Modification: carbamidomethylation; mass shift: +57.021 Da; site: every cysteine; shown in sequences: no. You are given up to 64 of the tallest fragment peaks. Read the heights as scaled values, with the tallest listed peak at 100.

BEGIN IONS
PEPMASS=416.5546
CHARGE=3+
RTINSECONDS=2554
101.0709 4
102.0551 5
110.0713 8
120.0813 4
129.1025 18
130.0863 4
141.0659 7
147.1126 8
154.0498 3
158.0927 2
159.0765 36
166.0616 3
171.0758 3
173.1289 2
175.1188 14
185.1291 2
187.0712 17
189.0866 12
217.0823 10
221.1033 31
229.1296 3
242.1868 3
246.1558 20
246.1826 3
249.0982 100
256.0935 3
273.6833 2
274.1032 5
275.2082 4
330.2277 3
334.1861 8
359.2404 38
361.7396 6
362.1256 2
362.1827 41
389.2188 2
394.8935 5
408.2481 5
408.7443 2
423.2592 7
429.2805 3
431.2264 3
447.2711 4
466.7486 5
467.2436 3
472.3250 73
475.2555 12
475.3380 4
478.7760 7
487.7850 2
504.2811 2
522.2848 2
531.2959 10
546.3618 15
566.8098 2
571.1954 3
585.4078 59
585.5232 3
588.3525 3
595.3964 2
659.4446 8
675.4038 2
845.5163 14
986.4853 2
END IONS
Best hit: DASEGEIASLKK
Confidence: very strong, 99%
Alternatives: none
Cleavages seen: 8 of 11 | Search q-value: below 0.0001 | Order taken from the database: G5-E6, A8-L10
Peak identities: 147.1126 -> y1, 275.2082 -> y2, 546.3618 -> y5, 273.6833 -> y5 2+, 659.4446 -> y6, 330.2277 -> y6 2+, 845.5163 -> y8, 423.2592 -> y8 2+, 487.7850 -> y9 2+, 531.2959 -> y10 2+, 566.8098 -> y11 2+, 187.0712 -> b2, 274.1032 -> b3, 129.1025 -> y1-H2O, 130.0863 -> y1-NH3, 478.7760 -> y9-H2O 2+, 522.2848 -> y10-H2O 2+, 256.0935 -> b3-H2O, 571.1954 -> b6-H2O, 159.0765 -> a2, 102.0551 -> immonium E

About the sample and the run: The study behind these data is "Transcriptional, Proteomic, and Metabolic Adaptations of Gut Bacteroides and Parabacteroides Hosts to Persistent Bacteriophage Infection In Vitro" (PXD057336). enzyme=trypsin. Acquisition: HCD on Orbitrap Exploris 480.